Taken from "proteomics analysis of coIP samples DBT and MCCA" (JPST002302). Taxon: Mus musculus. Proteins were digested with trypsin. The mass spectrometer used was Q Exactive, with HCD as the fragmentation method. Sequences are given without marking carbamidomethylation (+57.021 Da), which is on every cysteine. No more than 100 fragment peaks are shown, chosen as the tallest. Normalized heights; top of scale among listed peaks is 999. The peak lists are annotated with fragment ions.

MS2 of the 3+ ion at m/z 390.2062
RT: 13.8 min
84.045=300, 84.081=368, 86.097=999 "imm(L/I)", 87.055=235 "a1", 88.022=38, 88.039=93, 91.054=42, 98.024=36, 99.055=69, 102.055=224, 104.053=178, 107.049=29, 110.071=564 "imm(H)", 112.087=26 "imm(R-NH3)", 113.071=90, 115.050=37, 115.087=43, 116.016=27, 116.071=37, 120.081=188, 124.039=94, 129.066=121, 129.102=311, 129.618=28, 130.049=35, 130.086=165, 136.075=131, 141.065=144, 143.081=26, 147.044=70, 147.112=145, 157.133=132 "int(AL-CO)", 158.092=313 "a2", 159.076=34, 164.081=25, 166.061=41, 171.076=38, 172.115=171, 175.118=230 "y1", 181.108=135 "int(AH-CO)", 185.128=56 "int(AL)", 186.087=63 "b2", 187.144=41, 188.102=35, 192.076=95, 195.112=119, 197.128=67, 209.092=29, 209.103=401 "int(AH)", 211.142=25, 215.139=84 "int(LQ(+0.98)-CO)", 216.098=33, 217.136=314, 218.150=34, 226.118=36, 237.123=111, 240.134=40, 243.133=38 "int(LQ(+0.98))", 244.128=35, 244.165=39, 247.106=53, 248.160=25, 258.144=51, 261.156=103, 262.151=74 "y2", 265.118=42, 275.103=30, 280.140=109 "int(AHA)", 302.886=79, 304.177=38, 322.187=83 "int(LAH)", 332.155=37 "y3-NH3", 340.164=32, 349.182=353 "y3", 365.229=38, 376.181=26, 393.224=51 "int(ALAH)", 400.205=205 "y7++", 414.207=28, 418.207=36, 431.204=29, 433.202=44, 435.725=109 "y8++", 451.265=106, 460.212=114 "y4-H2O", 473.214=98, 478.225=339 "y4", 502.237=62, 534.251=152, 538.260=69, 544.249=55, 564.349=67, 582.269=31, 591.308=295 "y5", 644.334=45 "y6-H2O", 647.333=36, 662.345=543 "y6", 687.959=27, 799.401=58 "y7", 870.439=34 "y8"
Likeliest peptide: NALAHALQ(+0.98)SSR
Certainty: 0.99
Formula: C48H81N17O17
Calculated mass: 1167.5996 Da
Mass error: -2.4 ppm
Share of listed intensity explained: 50%
Backbone bonds with an ion: 9 of 10
Order not fixed by the main ion series: N1-A2